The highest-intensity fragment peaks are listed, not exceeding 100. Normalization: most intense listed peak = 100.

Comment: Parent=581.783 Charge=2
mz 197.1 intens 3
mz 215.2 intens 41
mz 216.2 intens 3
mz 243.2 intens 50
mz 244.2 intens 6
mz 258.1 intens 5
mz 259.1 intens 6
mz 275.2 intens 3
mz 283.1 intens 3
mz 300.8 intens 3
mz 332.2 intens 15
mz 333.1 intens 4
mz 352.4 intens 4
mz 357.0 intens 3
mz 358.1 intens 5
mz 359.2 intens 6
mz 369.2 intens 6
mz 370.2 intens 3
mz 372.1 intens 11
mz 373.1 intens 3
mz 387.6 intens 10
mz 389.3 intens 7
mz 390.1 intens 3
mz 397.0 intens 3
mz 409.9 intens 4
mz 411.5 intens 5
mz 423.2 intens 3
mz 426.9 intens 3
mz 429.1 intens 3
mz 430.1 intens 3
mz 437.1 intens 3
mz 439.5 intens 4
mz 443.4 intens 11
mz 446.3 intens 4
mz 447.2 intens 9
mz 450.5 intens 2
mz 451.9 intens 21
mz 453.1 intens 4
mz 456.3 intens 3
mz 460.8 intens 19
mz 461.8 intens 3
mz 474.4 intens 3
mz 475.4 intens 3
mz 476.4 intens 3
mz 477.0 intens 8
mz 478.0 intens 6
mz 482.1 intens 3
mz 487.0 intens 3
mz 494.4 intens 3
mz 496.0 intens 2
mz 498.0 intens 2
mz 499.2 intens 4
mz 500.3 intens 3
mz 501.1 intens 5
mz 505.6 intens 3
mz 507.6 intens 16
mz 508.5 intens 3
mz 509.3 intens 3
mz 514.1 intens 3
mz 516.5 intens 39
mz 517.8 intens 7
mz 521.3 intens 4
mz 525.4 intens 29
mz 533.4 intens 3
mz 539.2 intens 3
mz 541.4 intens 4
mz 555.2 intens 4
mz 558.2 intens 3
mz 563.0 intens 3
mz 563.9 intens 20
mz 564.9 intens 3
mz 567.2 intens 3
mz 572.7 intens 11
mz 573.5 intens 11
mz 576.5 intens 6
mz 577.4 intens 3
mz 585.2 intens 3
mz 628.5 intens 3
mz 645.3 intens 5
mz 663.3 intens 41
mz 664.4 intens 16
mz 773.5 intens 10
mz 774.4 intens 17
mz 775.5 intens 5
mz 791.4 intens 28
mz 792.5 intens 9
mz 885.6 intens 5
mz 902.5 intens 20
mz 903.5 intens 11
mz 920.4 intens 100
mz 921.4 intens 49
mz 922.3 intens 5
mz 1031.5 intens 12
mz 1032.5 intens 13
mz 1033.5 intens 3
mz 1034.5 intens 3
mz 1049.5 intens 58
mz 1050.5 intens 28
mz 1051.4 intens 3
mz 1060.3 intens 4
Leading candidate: IEEQSEDGKK
Estimated confidence: 99%
Mods: none
Molecular formula: C47H79N13O21
Explained intensity: 63%
Bond coverage: 7 of 9
Observed mass: 1161.551 Da
Fragment assignments: a2 = 215.2; b2 = 243.2; y2 = 275.2; y3 = 332.2; b3 = 372.1; b3 13C = 373.1; y4 = 447.2; y8-H2O 2+ = 451.9; y8 2+ = 460.8; y9 2+ = 525.4; p-H2O 2+ = 572.7; y6-H2O = 645.3; y6 = 663.3; y6 13C = 664.4; y7-NH3 = 774.4; y7-NH3 13C = 775.5; y7 = 791.4; y7 13C = 792.5; y8-H2O = 902.5; y8-H2O 13C = 903.5; y8 = 920.4; y8 13C = 921.4; y9-H2O = 1031.5; y9-NH3 = 1032.5; y9-NH3 13C = 1033.5; y9 = 1049.5; y9 13C = 1050.5

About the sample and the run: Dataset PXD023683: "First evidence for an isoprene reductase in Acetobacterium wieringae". An anaerobic enrichment culture dominated by Acetobacterium wieringae (with a minor Comamonas sp.) was grown on H2/bicarbonate with or without isoprene to find proteins involved in isoprene reduction to methylbutene. Label-free comparative metaproteomics of replicate cultures from both conditions was combined with metagenome-assembled genomes. Pooled cell aggregates bead-beaten, 30 kDa filter washed, FASP with DTT/iodoacetamide and trypsin; nanoLC C18 30 min gradient, Orbitrap Fusion Lumos positive ESI data-dependent acquisition, label-free. Experimental condition: organism: enrichment culture (Acetobacterium wieringae and Comamonas sp.); material: cells; medium: H2/bicarbonate minimal medium; treatment: isoprene; time: 10 days. The digesting enzyme was trypsin. Instrument: Orbitrap Fusion Lumos (fragmentation by HCD). Fragment masses are of low resolution, good to about 0.5 m/z.